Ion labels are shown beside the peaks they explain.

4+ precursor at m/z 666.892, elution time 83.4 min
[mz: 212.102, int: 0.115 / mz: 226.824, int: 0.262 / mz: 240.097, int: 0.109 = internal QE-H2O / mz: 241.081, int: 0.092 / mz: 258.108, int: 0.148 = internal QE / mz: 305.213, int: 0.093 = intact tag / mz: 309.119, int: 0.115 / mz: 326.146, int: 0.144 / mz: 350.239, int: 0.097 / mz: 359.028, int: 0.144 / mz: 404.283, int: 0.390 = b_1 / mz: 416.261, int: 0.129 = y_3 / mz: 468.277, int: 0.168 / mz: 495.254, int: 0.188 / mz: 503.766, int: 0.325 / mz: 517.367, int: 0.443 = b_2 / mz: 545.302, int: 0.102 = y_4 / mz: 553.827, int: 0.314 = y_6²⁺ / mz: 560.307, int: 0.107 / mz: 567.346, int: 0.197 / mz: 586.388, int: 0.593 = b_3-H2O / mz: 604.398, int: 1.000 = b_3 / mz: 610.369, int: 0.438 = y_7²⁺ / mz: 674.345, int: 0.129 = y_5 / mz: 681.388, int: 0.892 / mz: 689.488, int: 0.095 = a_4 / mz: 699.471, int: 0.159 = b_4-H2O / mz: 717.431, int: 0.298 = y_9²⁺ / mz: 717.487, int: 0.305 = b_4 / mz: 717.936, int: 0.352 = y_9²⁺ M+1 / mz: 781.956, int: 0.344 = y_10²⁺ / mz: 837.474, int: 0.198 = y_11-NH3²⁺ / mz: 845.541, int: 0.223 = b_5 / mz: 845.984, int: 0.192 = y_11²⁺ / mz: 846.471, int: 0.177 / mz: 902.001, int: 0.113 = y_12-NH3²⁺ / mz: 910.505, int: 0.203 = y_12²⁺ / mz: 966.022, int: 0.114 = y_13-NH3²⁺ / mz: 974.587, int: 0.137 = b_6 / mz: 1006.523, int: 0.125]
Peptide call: [TMTpro]-VLSLQEQETLIK[TMTpro]EEIQR (0.99)
Monoisotopic mass: 2663.5355 Da
Backbone bonds with an ion: 13 of 16
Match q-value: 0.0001
From protein: RNA polymerase sigma factor SigA (rpoD, Q6MR57)
Location: 16-32
Organism: Bdellovibrio bacteriovorus
Observed mass: 2663.539 Da
Order not fixed by the main ion series: T9-L10, I15-R17

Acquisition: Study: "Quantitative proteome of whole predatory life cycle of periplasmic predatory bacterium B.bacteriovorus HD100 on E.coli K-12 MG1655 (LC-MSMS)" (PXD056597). Species sampled: Bdellovibrio bacteriovorus HD100. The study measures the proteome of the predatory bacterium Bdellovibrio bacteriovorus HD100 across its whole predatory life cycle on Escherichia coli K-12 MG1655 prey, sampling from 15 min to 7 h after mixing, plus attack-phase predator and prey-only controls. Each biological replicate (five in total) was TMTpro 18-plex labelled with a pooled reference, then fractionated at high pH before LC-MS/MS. Experimental condition: strain: HD100 and K-12 MG1655; material: cell pellet; genotype: wild type; medium: Ca/HEPES buffer. Digestion: trypsin. Instrument used: Orbitrap Fusion Lumos.